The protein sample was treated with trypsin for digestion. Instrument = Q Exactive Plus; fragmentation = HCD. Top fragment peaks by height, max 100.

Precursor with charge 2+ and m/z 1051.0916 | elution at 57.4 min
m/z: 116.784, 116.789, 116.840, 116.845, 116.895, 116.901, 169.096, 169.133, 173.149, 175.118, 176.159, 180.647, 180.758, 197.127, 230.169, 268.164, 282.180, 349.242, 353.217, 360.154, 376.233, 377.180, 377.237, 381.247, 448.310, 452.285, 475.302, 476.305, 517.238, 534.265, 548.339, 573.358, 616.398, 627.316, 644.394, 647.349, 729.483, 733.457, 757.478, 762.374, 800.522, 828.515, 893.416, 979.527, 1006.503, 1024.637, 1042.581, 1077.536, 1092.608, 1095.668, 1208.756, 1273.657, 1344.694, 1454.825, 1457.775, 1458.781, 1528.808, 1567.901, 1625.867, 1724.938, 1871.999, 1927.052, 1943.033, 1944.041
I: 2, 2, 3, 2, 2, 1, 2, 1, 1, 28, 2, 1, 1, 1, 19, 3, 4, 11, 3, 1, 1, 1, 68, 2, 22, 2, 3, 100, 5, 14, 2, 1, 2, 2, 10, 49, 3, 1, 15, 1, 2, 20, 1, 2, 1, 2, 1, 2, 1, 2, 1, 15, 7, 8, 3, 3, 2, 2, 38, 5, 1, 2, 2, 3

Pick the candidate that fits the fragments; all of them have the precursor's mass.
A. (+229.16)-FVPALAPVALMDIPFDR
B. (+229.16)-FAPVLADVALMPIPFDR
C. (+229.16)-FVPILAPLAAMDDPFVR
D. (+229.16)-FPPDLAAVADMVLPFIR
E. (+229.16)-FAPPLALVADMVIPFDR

Option A.

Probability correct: 0.99
Fragment matches: 169.096 [int. PA] | 169.133 [int. VP-CO] | 175.118 [y1] | 197.127 [int. VP] | 230.169 [tag ion] | 268.164 [int. VPA] | 282.180 [int. PAL] | 349.242 [a1] | 353.217 [int. PALA] | 360.154 [int. LMD] | 377.237 [b1] | 381.247 [int. VPAL] | 448.310 [a2] | 476.305 [b2] | 517.238 [y4-NH3] | 534.265 [y4] | 573.358 [b3] | 616.398 [a4] | 627.316 [int. PVALMD] | 644.394 [b4] | 647.349 [y5] | 729.483 [a5] | 757.478 [b5] | 762.374 [y6] | 800.522 [a6] | 828.515 [b6] | 893.416 [y7] | 1006.503 [y8] | 1024.637 [b8] | 1042.581 [precursor-NH3^2] | 1077.536 [y9] | 1095.668 [b9] | 1208.756 [b10] | 1273.657 [y11] | 1344.694 [y12] | 1454.825 [b12] | 1457.775 [y13] | 1458.781 [y13 M+1] | 1528.808 [y14] | 1567.901 [b13] | 1625.867 [y15] | 1724.938 [y16] | 1927.052 [b16]